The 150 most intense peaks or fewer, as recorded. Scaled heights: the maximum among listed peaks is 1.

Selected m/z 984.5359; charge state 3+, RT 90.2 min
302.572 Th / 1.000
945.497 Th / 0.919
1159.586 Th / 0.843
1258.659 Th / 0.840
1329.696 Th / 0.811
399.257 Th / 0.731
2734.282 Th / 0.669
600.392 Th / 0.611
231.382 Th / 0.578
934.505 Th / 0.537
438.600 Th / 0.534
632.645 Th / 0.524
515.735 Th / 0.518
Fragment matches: 945.497 -> y8, 1159.586 -> y10, 1258.659 -> y11, 1329.696 -> y12, 399.257 -> b4
Sequence: ALLTPSNILVLDEATAAVDVETDALLQR
Match confidence: 60%
Could also be: something else (confidence 40%)

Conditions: Taxonomy: Aspergillus brasiliensis CBS 101740. Recorded for this sample: strain: CBS 101740; material: conidia; treatment: untreated control; dose: 0 J/cm2. Protein cleavage by trypsin. The mass spectrometer used for acquisition was Q Exactive HF.